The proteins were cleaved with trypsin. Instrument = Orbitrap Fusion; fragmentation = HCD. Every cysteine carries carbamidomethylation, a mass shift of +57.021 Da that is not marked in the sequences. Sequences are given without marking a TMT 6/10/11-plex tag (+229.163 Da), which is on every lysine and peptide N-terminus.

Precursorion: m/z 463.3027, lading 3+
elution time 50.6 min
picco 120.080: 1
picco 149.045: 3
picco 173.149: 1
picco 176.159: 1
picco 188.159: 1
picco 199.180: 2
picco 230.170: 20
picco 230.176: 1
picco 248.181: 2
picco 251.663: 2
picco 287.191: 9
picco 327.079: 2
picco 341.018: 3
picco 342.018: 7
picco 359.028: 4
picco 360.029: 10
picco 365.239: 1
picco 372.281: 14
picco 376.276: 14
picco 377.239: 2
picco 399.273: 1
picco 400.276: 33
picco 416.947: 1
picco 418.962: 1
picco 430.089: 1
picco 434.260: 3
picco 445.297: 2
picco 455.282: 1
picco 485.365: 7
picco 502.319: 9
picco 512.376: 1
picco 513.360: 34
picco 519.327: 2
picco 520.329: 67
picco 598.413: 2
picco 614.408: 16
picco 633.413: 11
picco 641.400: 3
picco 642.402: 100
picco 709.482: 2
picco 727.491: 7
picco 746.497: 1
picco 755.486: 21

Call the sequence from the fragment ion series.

Precursor m/z 463.3027 at 3+ works out to 1386.886 Da neutral mass.

Take water plus a proton (19.018) as the start and read the y series from the C-terminus:
y1 376.276: +357.258 = K(+229.16)
y3 520.329: +144.053 = perhaps G + S (order unknown)
y4 633.413: +113.084 = L/I
y5 746.497: +113.084 = L/I
Intact peptide (MH+) less the final y ion: 641.40 = a gap, left open

For the b series, read from the N-terminus and start from a proton (1.007):
b1 287.191: +286.184 = G with the terminal +229.16
b2 400.276: +113.085 = L/I
b3 513.360: +113.084 = L/I
b4 642.402: +129.042 = E
b5 755.486: +113.084 = L/I

So far the sequence reads GLLELL<144.053>K, with masses in place of the unread parts. I and L are not distinguished.

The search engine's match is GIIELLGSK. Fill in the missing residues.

144.053 = GS (calculated 144.053)
Whole peptide: calculated 1386.885 Da, measured 1386.886.

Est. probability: 99%
Peak identities:
- y1+, 376.276
- y3+, 520.329
- y4+, 633.413
- y5+, 746.497
- b1+, 287.191
- b2+, 400.276
- b3+, 513.360
- b4+, 642.402
- b5+, 755.486
- y2-H2O+, 445.297
- y3-H2O+, 502.319
- y3-H2O++, 251.663
- y5-NH3++, 365.239
- a2+, 372.281
- a3+, 485.365
- a4+, 614.408
- a5+, 727.491
- whole tag, 230.170